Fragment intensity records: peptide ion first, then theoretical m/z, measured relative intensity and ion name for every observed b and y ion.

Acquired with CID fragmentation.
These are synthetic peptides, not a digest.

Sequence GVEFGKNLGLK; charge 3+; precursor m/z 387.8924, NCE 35
147.113 1 y1
157.097 9 b2
159.113 1 y3++
215.655 1 y4++
260.197 1 y2
272.676 1 y5++
286.140 1 b3
309.666 1 b6++
317.218 4 y3
336.724 1 y6++
365.235 3 y7++
366.687 1 b7++
423.229 1 b8++
430.302 1 y4
433.208 1 b4
438.769 12 y8++
451.740 1 b9++
490.230 1 b5
503.290 100 y9++
508.282 1 b10++
544.345 1 y5
552.824 1 y10++
618.325 1 b6
672.440 1 y6
729.462 1 y7
732.367 1 b7
845.452 1 b8
876.530 1 y8
902.473 1 b9

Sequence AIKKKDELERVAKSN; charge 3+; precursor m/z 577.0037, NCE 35
185.128 3 b2
220.093 4 y2
221.163 1 b4++
285.210 2 b5++
313.223 3 b3
337.701 2 y6++
342.724 3 b6++
348.188 4 y3
402.222 1 y7++
407.245 2 b7++
419.225 4 y4
441.318 11 b4
458.764 27 y8++
463.787 7 b8++
518.293 9 y5
523.285 75 y9++
528.308 9 b9++
569.413 19 b5
580.799 1 y10++
606.359 4 b10++
644.846 92 y11++
655.893 7 b11++
674.394 3 y6
684.440 17 b6
691.412 40 b12++
708.894 100 y12++
755.459 82 b13++
772.941 67 y13++
798.975 25 b14++
803.437 2 y7
813.483 10 b7
916.521 1 y8
1045.564 2 y9
1055.609 2 b9
1160.591 1 y10
1310.779 1 b11
1381.816 1 b12

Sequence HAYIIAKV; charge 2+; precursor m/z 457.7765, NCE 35
209.103 29 b2
243.129 1 b4++
246.181 16 y2
272.197 1 y5++
299.671 1 b5++
317.218 10 y3
335.190 1 b6++
353.729 1 y6++
372.167 10 b3
389.247 1 y7++
399.237 17 b7++
430.302 7 y4
485.251 17 b4
543.386 8 y5
598.335 47 b5
669.372 100 b6
706.450 34 y6
777.487 15 y7
797.467 8 b7

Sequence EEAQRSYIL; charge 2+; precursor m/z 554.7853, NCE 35
245.186 22 y2
259.092 4 b2
326.195 1 y5++
330.130 2 b3
351.164 1 b6++
390.224 1 y6++
408.249 3 y3
425.743 4 y7++
432.696 18 b7++
458.188 3 b4
489.238 100 b8++
495.281 5 y4
614.289 4 b5
651.382 7 y5
701.321 3 b6
779.441 3 y6
850.478 7 y7
864.385 30 b7
977.469 13 b8

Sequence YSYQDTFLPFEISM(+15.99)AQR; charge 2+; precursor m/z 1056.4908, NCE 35
303.178 1 y2
374.215 1 y3
414.166 1 b3
499.242 1 y8++
521.250 1 y4
542.225 2 b4
547.769 1 y9++
604.311 1 y10++
608.282 8 y5
657.251 4 b5
677.845 1 y11++
721.366 7 y6
728.369 1 y12++
758.299 2 b6
849.911 7 y14++
850.409 7 y7
905.368 10 b7
931.443 3 y15++
997.477 2 y8
1018.452 25 b8
1094.530 100 y9
1115.504 1 b9
1207.614 30 y10
1262.573 2 b10
1354.682 10 y11
1391.615 3 b11
1455.730 8 y12
1504.699 6 b12
1570.757 6 y13
1591.731 1 b13
1698.816 1 y14
1738.767 1 b14
1809.804 1 b15
1937.863 2 b16
1948.911 1 y16

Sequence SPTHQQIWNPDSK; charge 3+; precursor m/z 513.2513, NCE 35
147.113 1 y1
175.090 1 y3++
185.092 4 b2
212.103 1 b4++
223.616 1 y4++
234.145 19 y2
276.132 1 b5++
280.637 2 y5++
286.140 1 b3
340.162 14 b6++
349.172 1 y3
373.677 32 y6++
396.704 40 b7++
423.199 5 b4
430.219 6 y7++
446.225 41 y4
489.743 23 b8++
494.248 25 y8++
546.765 30 b9++
551.257 3 b5
558.278 5 y9++
560.267 49 y5
595.291 1 b10++
626.807 3 y10++
652.805 27 b11++
677.331 32 y11++
679.316 25 b6
696.321 2 b12++
725.857 3 y12++
746.347 100 y6
792.400 24 b7
859.431 9 y7
978.479 3 b8
987.489 1 y8
1092.522 3 b9
1115.548 1 y9

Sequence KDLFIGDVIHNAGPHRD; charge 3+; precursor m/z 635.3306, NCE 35
214.106 1 y3++
244.129 3 b2
262.632 1 y4++
290.146 3 y2
291.143 1 y5++
326.662 1 y6++
357.213 5 b3
383.683 2 y7++
395.211 1 b7++
427.205 1 y3
452.213 20 y8++
501.287 1 b9++
504.282 6 b4
508.755 4 y9++
524.258 10 y4
558.289 17 y10++
569.816 12 b10++
581.279 23 y5
615.802 7 y11++
617.366 12 b5
626.838 13 b11++
644.313 13 y12++
652.316 16 y6
662.356 11 b12++
674.387 1 b6
690.867 7 b13++
700.855 18 y13++
739.394 1 b14++
766.359 29 y7
774.389 32 y14++
789.414 13 b7
807.923 2 b15++
830.931 45 y15++
885.974 2 b16++
888.445 100 y16++
888.483 100 b8
903.418 14 y8
1001.567 12 b9
1016.502 3 y9
1115.570 2 y10
1138.625 1 b10
1230.597 1 y11
1252.668 1 b11
1287.619 1 y12
1323.706 1 b12
1380.727 1 b13
1400.703 1 y13
1477.780 1 b14

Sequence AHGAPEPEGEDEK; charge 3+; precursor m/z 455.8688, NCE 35
138.581 1 y2++
147.113 1 y1
169.085 1 b4++
209.103 1 b2
217.611 5 b5++
260.616 1 y4++
266.125 1 b3
276.155 3 y2
282.132 22 b6++
289.127 2 y5++
330.659 5 b7++
337.162 6 b4
391.182 1 y3
395.180 13 b8++
402.175 100 y7++
423.691 2 b9++
434.215 2 b5
488.212 1 b10++
515.222 1 y9++
520.225 2 y4
545.725 3 b11++
550.741 1 y10++
563.257 57 b6
577.246 23 y5
579.251 1 y11++
610.247 1 b12++
647.781 1 y12++
706.289 5 y6
789.353 1 b8
803.342 16 y7
846.374 1 b9
932.384 1 y8
975.417 1 b10
1029.437 1 y9

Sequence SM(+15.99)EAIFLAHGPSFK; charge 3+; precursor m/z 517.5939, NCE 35
147.113 1 y1
147.594 1 y2++
235.075 60 b2
239.637 1 y4++
268.147 1 y5++
294.181 3 y2
364.117 23 b3
381.213 1 y3
435.154 21 b4
478.266 15 y4
508.747 17 b9++
535.287 48 y5
537.258 6 b10++
548.238 9 b5
585.784 3 b11++
594.332 100 y11++
629.300 2 b12++
658.854 7 y12++
672.346 39 y6
695.307 14 b6
702.834 2 b13++
732.371 12 y13++
743.383 27 y7
808.391 8 b7
856.468 13 y8
879.428 4 b8
1003.536 10 y9
1016.487 1 b9
1073.508 1 b10
1116.620 1 y10
1170.561 3 b11
1187.657 1 y11
1257.593 1 b12

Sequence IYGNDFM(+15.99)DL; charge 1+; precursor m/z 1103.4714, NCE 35
334.176 1 b3
394.164 9 y3
448.219 2 b4
541.233 27 y4
563.246 26 b5
656.260 9 y5
710.314 22 b6
770.303 11 y6
827.324 100 y7
857.350 22 b7
972.377 98 b8
990.387 41 y8